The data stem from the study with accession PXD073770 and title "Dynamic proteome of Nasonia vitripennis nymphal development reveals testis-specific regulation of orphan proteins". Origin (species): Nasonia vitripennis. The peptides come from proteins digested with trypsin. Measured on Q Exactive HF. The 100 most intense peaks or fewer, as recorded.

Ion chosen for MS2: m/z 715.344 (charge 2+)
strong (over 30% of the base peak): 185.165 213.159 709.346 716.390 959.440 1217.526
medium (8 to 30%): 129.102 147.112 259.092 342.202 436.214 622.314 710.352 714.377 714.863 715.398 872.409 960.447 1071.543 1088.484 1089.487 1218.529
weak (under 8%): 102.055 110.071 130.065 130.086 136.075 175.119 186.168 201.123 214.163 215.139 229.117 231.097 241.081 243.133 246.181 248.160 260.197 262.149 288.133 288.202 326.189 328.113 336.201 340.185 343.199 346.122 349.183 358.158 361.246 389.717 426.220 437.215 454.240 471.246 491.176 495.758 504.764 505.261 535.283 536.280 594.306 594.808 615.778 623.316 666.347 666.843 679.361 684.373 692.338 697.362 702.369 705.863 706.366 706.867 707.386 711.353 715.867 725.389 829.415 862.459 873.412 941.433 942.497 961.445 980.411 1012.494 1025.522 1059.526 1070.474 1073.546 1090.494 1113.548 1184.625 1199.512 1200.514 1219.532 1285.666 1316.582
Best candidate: LVEESYSSVSSSR
Est. probability: 99%
Molecular formula: C59H96N16O25 | Observed mass: 1428.673 Da
Identified fragments: a2 185.165; y11 1217.526; y7 709.346; y9 959.440; b2 213.159; y10 1088.484; y8 872.409; y11 iso1 1218.529; y4 436.214; y6 622.314; y9 iso1 960.447; y7 iso1 710.352; y10 iso1 1089.487; b3 342.202; int(EE) 259.092; Imm-Y 136.075; y8 iso1 873.412; y1 175.119; y5 535.283; int(VE) 229.117; y11 iso2 1219.532; y11-H2O 1199.512; int(EES-H2O) 328.113; y3 349.183; int(EE-H2O) 241.081; int(VE-CO) 201.123; a2 iso1 186.168; int(EE-CO) 231.097; y6 iso1 623.316; int(EES) 346.122; y11-H2O iso1 1200.514; y10 iso2 1090.494; b4 471.246; y10-H2O 1070.474; b2 iso1 214.163; y9 iso2 961.445; y4 iso1 437.215; int(VEE) 358.158; y12 1316.582; Imm-E 102.055; y9-H2O 941.433; y2 262.149; y7 iso2 711.353
Probable co-eluting peptide: LRGSQHVETIYSNQTATLK (3+), giving y1 147.112; y2 260.197; y3 361.246; b6 679.361; y8 862.459; y9 1025.522